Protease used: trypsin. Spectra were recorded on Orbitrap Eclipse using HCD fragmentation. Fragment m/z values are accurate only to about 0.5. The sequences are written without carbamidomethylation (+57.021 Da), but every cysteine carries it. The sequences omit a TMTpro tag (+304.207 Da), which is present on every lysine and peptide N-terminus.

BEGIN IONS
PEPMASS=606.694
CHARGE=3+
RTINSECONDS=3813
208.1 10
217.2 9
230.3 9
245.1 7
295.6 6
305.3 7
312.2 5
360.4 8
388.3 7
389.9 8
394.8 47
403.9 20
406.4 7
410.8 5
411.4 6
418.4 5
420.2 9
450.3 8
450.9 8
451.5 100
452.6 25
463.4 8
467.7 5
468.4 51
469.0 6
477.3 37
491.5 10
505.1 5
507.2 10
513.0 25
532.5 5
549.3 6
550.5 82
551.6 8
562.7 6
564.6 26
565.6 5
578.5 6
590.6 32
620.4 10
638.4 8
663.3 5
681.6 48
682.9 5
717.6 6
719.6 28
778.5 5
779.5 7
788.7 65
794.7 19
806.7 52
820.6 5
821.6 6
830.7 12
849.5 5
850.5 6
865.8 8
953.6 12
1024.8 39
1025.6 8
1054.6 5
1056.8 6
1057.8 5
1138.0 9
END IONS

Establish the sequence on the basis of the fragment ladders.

The precursor, m/z 606.694 with charge state 3+, has neutral mass 1817.060 Da.

y ladder as read from the C-terminus, with water plus a proton (19.018) as the base:
y1 451.5: +432.5 = K(+304.21)
y2 550.5: +99.0 = V
y3 681.6: +131.1 = M
y4 794.7: +113.1 = L/I
y5 865.8: +71.1 = A
MH+ exceeds the last y ion by 952.3, corresponding to a gap, left open

b series (read from the N-terminus; start 1.007, a proton):
b1 406.4: +405.4 = T with the terminal +304.21
b3 590.6: +184.2 = possibly A + L/I, or P + S
b4 719.6: +129.0 = E
b5 806.7: +87.1 = S
b6 953.6: +146.9 = F
b7 1024.8: +71.2 = A

Combined: T<gap 184.2>ESFALMVK. These steps give only the mass of each gap. L stands for leucine or isoleucine, which have the same mass.

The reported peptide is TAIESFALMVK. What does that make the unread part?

184.2: AI, 184.121 by calculation
Peptide mass: 1817.062 Da (calculated).

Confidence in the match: secure
Peak identities:
* 451.5 = y1
* 550.5 = y2
* 806.7 = b5
* 468.4 = b6-H2O++
* 681.6 = y3
* 394.8 = b5-H2O++
* 1024.8 = b7
* 477.3 = b2 or b6++
* 590.6 = b3
* 719.6 = b4
* 513.0 = b7++
* 452.6 = y1 13C
* 403.9 = b5++
* 794.7 = y4
* 953.6 = b6
* 507.2 = y6++
* 865.8 = y5
* 551.6 = y2 13C
* 1025.6 = b7 13C
* 406.4 = b1
* 532.5 = y2-H2O